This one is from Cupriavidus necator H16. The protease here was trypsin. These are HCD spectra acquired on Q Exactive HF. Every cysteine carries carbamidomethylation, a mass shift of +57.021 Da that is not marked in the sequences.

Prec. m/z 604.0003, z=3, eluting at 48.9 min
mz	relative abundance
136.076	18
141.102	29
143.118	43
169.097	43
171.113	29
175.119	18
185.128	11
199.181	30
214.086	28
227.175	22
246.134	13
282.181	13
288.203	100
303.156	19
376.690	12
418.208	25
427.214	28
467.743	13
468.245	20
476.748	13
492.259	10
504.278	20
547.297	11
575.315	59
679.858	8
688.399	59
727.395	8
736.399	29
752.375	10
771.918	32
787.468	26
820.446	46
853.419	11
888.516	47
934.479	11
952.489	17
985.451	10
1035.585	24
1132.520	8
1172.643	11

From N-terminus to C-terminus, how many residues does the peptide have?
17 residues.

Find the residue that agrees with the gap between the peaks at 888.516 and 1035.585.
It works out to 147.069, which fits phenylalanine (F) (residue mass 147.068).

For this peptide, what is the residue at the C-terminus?
Arginine, i.e. R.

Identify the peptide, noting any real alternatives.
VAPALADHFTVIATDLR (confidence 99%)

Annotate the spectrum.
175.119: y(1); 288.203: y(2); 504.278: y(4); 575.315: y(5); 688.399: y(6); 787.468: y(7); 888.516: y(8); 1035.585: y(9); 1172.643: y(10); 679.858: y(12)²⁺; 736.399: y(13)²⁺; 771.918: y(14)²⁺; 820.446: y(15)²⁺; 547.297: y(15)³⁺; 171.113: b(2); 727.395: y(13)-H2O²⁺; 143.118: a(2); 141.102: internal-AP-CO; 169.097: internal-AP; 185.128: internal-AL; 282.181: internal-PAL; 468.245: internal-PALAD